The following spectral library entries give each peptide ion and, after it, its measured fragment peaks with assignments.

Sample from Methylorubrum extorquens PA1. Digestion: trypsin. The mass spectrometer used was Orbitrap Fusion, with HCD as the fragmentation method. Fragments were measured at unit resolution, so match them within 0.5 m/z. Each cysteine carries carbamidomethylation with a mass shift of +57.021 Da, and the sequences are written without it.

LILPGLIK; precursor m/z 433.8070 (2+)
120.11;2
129.15;5 <y1-H2O>
130.12;2
143.20;1
147.14;6 <y1>
148.94;1
155.08;7
183.15;3
184.12;1
199.16;100 <a2>
200.21;12
207.12;2
211.09;2
223.23;2
226.47;1
227.16;36 <b2>
228.15;5
235.12;2
240.09;2
260.25;9 <y2>
261.13;2
264.22;5 <y5^2+>
268.17;30
269.21;3
279.65;3
284.37;2
320.97;3 <y6^2+>
326.85;1
340.48;2
353.30;21
354.32;3
373.39;4 <y3>
374.40;1 <y3 isotope>
379.35;1
381.25;24
382.31;5
399.27;2
400.23;1
415.29;2
416.23;2
417.29;1
430.40;6 <y4>
431.40;1 <y4 isotope>
445.29;2
466.47;5 <a5>
467.41;2
476.49;1
494.46;9 <b5>
495.42;2 <b5 isotope>
509.48;2
512.23;2
527.39;51 <y5>
528.47;17 <y5 isotope>
605.53;1
622.60;8
623.56;4
627.51;2
640.55;49 <y6>
641.63;19 <y6 isotope>
753.73;4 <y7>
754.63;2 <y7 isotope>
Certainty: 0.99

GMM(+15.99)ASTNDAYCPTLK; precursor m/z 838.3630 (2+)
113.07;28
129.23;47 <y1-H2O>
147.22;29 <y1>
188.92;22 <b2>
198.90;22
219.07;47
242.28;19 <y2-H2O>
260.31;30 <y2>
329.09;19
336.20;100 <b3>
379.13;27 <a4>
397.72;21
407.12;24 <b4>
417.40;28
426.51;38
458.29;89 <y4>
459.33;72
465.79;22
494.54;25
495.16;23
529.58;20
577.49;26 <b6-H2O>
597.02;26
617.51;27
618.54;69 <y5>
619.31;29
630.15;34
651.63;20
656.31;49
667.05;22
686.30;29
688.95;20
689.84;21
695.02;40
727.85;30
736.03;26
744.35;47 <y13^2+>
755.01;24
767.48;24
774.52;23
777.39;34
786.05;23
789.24;34
790.04;22
798.07;22
806.98;31
817.71;27
830.12;51
834.56;65
844.53;28
845.14;23
853.63;25
862.27;31
893.69;22
899.78;63
968.63;22
991.03;21
1057.75;21
1098.82;21
1107.41;20
1120.65;23
1183.59;21
1269.78;31 <y11>
1270.78;24 <y11 isotope>
Certainty: 0.98